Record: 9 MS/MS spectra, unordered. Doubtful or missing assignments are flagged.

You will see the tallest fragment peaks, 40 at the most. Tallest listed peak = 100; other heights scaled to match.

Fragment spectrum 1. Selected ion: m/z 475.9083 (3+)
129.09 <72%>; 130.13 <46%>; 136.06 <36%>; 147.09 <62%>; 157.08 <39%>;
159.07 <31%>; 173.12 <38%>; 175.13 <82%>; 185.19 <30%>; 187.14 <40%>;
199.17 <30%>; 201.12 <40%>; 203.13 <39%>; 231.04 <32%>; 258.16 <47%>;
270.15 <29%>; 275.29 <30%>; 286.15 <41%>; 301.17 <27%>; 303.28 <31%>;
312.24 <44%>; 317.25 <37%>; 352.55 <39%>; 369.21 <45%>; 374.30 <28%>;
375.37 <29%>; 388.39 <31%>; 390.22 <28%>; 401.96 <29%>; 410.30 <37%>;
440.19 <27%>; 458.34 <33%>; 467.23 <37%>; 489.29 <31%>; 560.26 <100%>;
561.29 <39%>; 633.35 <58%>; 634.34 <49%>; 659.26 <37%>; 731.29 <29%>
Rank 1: RLS[Phospho]AGTTVADVQK
Confidence: 90%
Next best: RLSAGT[Phospho]TVADVQK, probability 5%
PTMs: phosphorylation on S3
Calculated monoisotopic mass: 1424.7025 Da
Bonds covered: 7 of 12
Residues the ladder does not order: R1-L2, S3-T7
Interpreted peaks (top candidate):
129.09 → a1 or y1-H2O
147.09 → y1
270.15 → b2
275.29 → y2
374.30 → y3
375.37 → b7-H2O 2+
410.30 → b4-H3PO4
467.23 → b5-H3PO4
489.29 → y4
560.26 → y5
561.29 → y5 isotope
659.26 → y6

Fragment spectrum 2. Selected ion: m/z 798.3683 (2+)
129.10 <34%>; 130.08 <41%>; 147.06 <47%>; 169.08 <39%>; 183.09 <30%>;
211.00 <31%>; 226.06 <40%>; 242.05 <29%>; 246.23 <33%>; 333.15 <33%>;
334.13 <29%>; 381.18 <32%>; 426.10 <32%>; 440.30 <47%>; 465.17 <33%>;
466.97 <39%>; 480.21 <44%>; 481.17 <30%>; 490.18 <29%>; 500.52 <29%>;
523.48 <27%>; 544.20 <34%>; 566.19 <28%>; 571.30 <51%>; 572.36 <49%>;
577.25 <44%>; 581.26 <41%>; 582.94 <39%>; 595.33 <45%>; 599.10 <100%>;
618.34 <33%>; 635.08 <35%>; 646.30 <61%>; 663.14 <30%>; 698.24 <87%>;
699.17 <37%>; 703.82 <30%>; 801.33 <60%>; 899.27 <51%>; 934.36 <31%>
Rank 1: FADQHVPGS[Phospho]PFSVK
Confidence: 99%
Next best: -
PTMs: phosphorylation on S9
Calculated monoisotopic mass: 1594.7181 Da
Bonds covered: 9 of 13
Residues the ladder does not order: F1-D3, Q4-H5, G8-S9
Interpreted peaks:
147.06 → y1
246.23 → y2
333.15 → y3
334.13 → b3
480.21 → y4
490.18 → y9-H2O 2+
577.25 → y5
599.10 → b5
646.30 → y6-H3PO4
698.24 → b6
699.17 → b6 isotope
801.33 → y7

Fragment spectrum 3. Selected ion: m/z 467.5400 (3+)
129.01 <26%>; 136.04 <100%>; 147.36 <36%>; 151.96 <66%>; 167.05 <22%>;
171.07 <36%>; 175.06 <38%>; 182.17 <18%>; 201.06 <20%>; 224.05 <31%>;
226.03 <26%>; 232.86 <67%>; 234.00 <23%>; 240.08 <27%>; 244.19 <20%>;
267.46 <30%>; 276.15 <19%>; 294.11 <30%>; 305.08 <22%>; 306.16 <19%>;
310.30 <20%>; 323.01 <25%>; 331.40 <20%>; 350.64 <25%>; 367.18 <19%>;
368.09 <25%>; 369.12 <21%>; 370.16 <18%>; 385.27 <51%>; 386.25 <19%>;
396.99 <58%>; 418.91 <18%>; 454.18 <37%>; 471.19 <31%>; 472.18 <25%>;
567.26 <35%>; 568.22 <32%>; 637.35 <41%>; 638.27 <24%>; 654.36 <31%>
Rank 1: RHS[Phospho]TSSLS[Phospho]PLR
Confidence: 55%
Next best: RHST[Phospho]SSLS[Phospho]PLR, probability 10%; RHS[Phospho]TSS[Phospho]LSPLR, probability 10%; RHSTS[Phospho]SLS[Phospho]PLR, probability 10%
Interpreted peaks (top candidate):
129.01 → a1
175.06 → y1
182.17 → b3-H3PO4 2+
232.86 → b4-H3PO4 2+
276.15 → b2-H2O or b5-H3PO4 2+
294.11 → b2
367.18 → y3-H2O
385.27 → y3
386.25 → y3 isotope
454.18 → y4-H3PO4
471.19 → y8 2+

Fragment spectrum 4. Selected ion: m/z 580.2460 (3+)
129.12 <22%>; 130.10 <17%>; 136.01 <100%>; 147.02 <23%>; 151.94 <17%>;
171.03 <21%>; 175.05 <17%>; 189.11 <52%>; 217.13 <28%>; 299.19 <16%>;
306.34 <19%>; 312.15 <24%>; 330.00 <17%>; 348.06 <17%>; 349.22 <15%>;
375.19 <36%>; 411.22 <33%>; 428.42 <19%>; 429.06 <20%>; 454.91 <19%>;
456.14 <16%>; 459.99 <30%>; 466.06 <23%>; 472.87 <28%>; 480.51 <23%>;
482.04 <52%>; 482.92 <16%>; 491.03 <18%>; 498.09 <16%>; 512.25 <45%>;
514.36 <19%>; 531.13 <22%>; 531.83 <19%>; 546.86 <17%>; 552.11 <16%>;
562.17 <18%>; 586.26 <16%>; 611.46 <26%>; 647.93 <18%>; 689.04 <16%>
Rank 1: SENNSSNS[Phospho]DIVHVEK
Confidence: 65%
Next best: SENNSS[Phospho]NSDIVHVEK, probability 15%; SENNS[Phospho]SNSDIVHVEK, probability 15%
Interpreted peaks (top candidate):
129.12 → y1-H2O
147.02 → y1
189.11 → a2
217.13 → b2
306.34 → y5 2+
375.19 → y3
454.91 → y8-H3PO4 2+
512.25 → y4
611.46 → y5
647.93 → y11 2+

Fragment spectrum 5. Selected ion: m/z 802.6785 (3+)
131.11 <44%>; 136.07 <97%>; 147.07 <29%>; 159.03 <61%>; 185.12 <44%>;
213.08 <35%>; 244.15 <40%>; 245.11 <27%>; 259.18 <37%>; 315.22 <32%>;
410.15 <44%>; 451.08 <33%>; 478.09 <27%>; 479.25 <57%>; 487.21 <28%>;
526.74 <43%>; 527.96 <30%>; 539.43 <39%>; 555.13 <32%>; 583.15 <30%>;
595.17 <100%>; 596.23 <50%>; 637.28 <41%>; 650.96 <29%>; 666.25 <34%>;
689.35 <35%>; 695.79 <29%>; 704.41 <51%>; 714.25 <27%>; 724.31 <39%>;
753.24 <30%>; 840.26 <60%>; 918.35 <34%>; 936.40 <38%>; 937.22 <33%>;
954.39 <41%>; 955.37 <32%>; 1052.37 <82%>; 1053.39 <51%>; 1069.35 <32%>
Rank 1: SASSYSDIEEIATPDSSAPSS[Phospho]PK
Confidence: 85%
Next best: SASSYSDIEEIATPDSSAPS[Phospho]SPK, probability 15%
PTMs: phosphorylation on S21
Calculated monoisotopic mass: 2405.0159 Da
Bonds covered: 10 of 22
Residues the ladder does not order: S1-A2, S3-S6, D7-E10, I11-T13, P14-D15, P19-S21
Interpreted peaks (top candidate):
131.11 → a2
136.07 → imm Y
147.07 → y1
159.03 → b2
244.15 → y2
478.09 → b5-H2O or y9 2+
583.15 → b6
595.17 → y5
596.23 → y5 isotope
666.25 → y6
753.24 → y7
840.26 → y8
954.39 → y10-H3PO4
1052.37 → y10
1053.39 → y10 isotope
1069.35 → b10

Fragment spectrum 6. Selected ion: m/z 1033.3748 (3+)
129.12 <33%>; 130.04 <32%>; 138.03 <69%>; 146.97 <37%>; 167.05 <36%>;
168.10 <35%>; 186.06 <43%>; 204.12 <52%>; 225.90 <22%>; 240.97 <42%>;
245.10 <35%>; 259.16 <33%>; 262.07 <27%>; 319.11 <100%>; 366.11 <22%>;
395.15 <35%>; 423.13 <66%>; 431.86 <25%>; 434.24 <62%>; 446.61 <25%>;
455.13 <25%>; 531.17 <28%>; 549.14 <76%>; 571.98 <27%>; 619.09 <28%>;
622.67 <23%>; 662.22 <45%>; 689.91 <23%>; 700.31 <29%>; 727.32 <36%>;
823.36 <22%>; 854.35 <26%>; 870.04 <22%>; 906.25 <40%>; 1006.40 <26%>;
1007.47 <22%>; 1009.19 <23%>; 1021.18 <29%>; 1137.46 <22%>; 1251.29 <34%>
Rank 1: no reliable match

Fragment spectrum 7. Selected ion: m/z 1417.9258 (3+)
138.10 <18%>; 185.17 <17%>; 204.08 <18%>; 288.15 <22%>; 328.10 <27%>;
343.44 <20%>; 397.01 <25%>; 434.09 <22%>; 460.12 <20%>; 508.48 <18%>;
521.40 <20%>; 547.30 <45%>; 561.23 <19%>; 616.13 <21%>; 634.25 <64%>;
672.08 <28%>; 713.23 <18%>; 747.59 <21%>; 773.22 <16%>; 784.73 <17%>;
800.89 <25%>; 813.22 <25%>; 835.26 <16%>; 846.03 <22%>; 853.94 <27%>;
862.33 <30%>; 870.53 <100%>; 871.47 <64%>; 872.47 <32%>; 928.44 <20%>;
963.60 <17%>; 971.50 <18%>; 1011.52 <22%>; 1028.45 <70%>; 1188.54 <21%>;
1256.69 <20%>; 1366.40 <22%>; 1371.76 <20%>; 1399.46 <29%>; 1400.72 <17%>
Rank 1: unknown

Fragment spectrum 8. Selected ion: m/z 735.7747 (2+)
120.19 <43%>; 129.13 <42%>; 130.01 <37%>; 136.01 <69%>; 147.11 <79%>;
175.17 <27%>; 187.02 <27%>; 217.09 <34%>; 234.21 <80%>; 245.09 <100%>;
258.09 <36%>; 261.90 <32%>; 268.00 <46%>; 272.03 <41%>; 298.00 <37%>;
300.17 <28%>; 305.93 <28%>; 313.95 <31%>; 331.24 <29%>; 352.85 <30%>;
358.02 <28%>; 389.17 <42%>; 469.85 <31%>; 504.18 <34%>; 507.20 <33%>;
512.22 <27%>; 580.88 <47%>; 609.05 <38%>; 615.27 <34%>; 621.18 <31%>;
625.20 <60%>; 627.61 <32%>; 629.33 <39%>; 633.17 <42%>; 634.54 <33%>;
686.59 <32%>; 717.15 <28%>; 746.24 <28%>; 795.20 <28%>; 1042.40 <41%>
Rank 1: NFS[Phospho]S[Phospho]EIEDLEK
Confidence: 99%
Next best: -
PTMs: phosphorylation on S3 and phosphorylation on S4
Calculated monoisotopic mass: 1469.5364 Da
Bonds covered: 6 of 10
Residues the ladder does not order: N1-S3, S4-E5, L9-E10
Interpreted peaks:
120.19 → imm F
129.13 → y1-H2O
147.11 → y1
331.24 → b3-H3PO4
389.17 → y3
504.18 → y4
633.17 → y5
686.59 → prec-H3PO4 2+
746.24 → y6
1042.40 → y8

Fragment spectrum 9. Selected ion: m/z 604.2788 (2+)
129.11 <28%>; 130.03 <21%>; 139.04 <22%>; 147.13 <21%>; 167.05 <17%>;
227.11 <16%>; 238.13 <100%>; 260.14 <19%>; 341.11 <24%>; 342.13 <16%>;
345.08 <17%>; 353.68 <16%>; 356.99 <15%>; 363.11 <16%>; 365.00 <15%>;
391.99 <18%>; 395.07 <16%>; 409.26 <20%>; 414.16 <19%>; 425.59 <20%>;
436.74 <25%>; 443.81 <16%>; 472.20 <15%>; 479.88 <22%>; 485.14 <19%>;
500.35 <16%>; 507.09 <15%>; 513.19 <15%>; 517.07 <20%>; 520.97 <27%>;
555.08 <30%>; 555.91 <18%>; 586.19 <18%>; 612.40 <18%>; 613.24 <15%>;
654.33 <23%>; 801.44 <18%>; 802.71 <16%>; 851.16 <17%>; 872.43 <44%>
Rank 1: S[Phospho]PAAFHEQIK
Confidence: 99%
Next best: -
PTMs: phosphorylation on S1
Calculated monoisotopic mass: 1206.5434 Da
Bonds covered: 7 of 9
Residues the ladder does not order: H6-Q8
Interpreted peaks:
129.11 → y1-H2O
147.13 → y1
167.05 → b2-H3PO4
238.13 → b3-H3PO4
260.14 → y2
436.74 → y7 2+
472.20 → y8 2+
520.97 → y9 2+
555.08 → prec-H3PO4 2+
654.33 → y5
801.44 → y6
872.43 → y7

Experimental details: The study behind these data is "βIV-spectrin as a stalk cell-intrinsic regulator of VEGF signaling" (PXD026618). This one is from Mus musculus. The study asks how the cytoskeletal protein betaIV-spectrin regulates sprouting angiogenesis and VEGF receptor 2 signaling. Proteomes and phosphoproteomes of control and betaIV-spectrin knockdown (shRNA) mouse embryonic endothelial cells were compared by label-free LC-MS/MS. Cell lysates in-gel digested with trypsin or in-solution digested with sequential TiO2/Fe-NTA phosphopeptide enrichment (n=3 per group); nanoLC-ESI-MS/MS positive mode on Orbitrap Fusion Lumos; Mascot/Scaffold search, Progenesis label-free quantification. Instrument: Orbitrap Fusion Lumos. Fragment masses are of low resolution, good to about 0.5 m/z.